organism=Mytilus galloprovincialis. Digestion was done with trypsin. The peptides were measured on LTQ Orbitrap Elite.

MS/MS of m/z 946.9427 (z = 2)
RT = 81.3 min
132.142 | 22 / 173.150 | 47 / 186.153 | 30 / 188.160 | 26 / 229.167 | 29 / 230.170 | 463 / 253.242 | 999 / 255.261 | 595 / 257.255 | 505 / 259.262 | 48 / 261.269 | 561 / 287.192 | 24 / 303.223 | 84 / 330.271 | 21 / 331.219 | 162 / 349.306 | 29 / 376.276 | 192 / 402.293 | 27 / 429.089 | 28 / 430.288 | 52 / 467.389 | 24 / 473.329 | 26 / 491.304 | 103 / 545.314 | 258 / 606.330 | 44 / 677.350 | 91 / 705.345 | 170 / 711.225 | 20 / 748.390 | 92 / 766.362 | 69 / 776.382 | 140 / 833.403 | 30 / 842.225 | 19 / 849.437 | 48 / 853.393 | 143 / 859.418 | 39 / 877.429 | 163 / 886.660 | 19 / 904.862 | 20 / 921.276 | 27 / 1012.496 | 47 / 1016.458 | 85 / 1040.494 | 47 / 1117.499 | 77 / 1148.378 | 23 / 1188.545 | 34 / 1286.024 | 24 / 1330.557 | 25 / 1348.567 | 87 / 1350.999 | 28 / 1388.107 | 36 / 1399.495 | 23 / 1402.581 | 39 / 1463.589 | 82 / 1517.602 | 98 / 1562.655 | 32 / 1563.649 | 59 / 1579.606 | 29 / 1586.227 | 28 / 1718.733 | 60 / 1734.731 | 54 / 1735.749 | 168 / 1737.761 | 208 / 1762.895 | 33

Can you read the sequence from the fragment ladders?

The precursor at m/z 946.9427, charge 2+, has a neutral mass of 1891.871 Da.

y ladder, starting at 19.018 for water plus a proton, read from the C-terminus:
y1 376.276: +357.258 = K(+229.16)
y2 491.304: +115.028 = D
y3 606.330: +115.026 = D
y4 766.362: +160.032 = C(+57.02)
y5 853.393: +87.031 = S
y6 1016.458: +163.065 = Y
y7 1117.499: +101.041 = T
y8 1188.545: +71.046 = A
y9 1348.567: +160.022 = C(+57.02)
y10 1463.589: +115.022 = D
y11 1562.655: +99.066 = V
Between the last y ion and the whole peptide (MH+): 330.22 = T with the terminal +229.16

The b ladder begins at 1.007 (a proton) and is read from the N-terminus:
b1 331.219: +330.212 = T with the terminal +229.16
b2 430.288: +99.069 = V
b3 545.314: +115.026 = D
b4 705.345: +160.031 = C(+57.02)
b5 776.382: +71.037 = A
b6 877.429: +101.047 = T
b7 1040.494: +163.065 = Y
b(n) 1402.581: +362.087 = an unresolved gap
b(n) 1517.602: +115.021 = D
The gap from the last b ion to the whole peptide (MH+, less water) is 357.27, which corresponds to K(+229.16)

matched_peptide = (+229.16)-TVDC(+57.02)ATYSC(+57.02)DDK(+229.16); calculated_mass = 1891.870 Da.

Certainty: confident, 99%
Peak assignments: 230.170 cleaved tag, 303.223 a1, 331.219 b1, 376.276 y1, 402.293 a2, 430.288 b2, 491.304 y2, 545.314 b3, 606.330 y3, 677.350 a4, 705.345 b4, 748.390 a5, 766.362 y4, 776.382 b5, 849.437 a6, 853.393 y5, 859.418 b6-H2O, 877.429 b6, 1012.496 a7, 1016.458 y6, 1040.494 b7, 1117.499 y7, 1188.545 y8, 1330.557 y9-H2O, 1348.567 y9, 1402.581 b10, 1463.589 y10, 1517.602 b11, 1562.655 y11, 1563.649 y11 isotope